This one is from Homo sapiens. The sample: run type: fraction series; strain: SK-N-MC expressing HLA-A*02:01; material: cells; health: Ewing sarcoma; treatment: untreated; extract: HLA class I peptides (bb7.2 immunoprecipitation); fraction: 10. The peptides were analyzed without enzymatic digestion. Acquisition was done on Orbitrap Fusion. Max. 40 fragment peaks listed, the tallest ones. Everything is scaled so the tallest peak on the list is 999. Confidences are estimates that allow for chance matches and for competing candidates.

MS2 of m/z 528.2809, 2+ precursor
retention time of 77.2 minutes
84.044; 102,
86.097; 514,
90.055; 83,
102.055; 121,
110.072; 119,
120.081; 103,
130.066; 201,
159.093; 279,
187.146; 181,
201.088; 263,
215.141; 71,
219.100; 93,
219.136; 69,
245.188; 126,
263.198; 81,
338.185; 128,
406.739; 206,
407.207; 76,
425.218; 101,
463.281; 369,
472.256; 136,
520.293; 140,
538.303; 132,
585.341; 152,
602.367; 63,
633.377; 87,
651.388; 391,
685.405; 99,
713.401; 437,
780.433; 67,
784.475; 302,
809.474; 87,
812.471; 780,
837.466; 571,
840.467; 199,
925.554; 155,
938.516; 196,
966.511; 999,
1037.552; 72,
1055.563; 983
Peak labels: immonium E-18 = 84.044, immonium L/I = 86.097, y1 = 90.055, immonium E = 102.055, immonium H = 110.072, immonium W = 159.093, y2-18 = 201.088, y2 = 219.100, b3 = 338.185, b4-18 = 407.207, b4 = 425.218, b5-18 = 520.293, b5 = 538.303, b6-18 = 633.377, b6 = 651.388, a7 = 809.474, b7 = 837.466, a8 = 938.516, b8 = 966.511, p = 1055.563
Hits: {"SLHSLLWEA": "99%"}
PTMs: none; Theoretical neutral mass: 1054.5447 Da; Explained intensity: 59%; Bonds covered: 6 of 8; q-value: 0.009; Source protein: Disabled homolog 2-interacting protein (DAB2IP, Q5VWQ8); Protein positions: 619-627; Species: Homo sapiens; Measured neutral mass: 1054.547 Da; Order taken from the database: S1-H3